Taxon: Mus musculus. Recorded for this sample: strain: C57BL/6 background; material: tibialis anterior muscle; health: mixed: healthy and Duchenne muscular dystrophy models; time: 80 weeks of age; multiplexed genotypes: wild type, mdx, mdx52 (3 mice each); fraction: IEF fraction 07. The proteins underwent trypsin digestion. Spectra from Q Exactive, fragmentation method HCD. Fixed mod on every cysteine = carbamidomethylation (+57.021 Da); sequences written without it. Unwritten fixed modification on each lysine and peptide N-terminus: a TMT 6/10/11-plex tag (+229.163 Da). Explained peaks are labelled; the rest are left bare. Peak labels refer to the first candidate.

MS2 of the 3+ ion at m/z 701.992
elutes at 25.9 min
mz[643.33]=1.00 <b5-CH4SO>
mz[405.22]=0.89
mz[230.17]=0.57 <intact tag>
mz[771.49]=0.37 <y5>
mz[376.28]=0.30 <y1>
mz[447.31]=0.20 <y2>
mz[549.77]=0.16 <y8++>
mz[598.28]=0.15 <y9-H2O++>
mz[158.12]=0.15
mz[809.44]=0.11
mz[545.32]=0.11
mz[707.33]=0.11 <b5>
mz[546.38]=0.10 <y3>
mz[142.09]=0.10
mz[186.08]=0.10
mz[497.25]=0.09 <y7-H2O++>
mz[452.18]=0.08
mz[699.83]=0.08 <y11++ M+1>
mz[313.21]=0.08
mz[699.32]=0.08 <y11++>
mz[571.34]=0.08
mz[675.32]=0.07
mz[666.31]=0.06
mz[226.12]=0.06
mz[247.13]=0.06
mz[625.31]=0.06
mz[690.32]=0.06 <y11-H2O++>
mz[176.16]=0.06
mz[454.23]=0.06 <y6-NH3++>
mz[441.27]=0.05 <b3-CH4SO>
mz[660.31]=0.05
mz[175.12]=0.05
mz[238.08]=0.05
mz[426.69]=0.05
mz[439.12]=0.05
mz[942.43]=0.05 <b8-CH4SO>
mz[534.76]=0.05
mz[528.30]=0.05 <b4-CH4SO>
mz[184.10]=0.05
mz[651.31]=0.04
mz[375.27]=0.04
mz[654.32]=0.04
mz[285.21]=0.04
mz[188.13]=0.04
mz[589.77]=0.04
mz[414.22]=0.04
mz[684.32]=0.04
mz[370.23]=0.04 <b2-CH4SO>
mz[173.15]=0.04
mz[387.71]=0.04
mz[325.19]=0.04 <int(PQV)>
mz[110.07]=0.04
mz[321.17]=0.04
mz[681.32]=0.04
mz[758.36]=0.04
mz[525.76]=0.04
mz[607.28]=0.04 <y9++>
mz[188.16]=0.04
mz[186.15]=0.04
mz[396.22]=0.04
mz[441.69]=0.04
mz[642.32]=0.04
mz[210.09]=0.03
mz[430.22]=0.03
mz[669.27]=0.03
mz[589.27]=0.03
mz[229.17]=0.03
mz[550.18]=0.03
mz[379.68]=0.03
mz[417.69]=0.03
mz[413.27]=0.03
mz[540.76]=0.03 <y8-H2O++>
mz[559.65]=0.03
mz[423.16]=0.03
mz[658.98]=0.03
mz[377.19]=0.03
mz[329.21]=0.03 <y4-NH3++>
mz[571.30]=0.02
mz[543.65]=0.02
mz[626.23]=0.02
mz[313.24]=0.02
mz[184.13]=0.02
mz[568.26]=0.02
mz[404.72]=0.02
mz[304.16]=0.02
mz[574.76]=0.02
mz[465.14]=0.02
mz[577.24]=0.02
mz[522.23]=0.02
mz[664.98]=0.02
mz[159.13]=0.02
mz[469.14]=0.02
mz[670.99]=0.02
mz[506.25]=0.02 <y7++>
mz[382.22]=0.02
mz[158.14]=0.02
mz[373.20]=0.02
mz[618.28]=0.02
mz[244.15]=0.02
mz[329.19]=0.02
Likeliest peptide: M[Oxidation]GASDPSDSSDPQVAK plus a calcium ion in place of two protons (+37.947 Da), site not determined, fairly confident, 90%
Protein match: Titin (Ttn, A2ASS6)
Protein positions: 27952-27967
Taxon: Mus musculus
Measured neutral mass: 2102.954 Da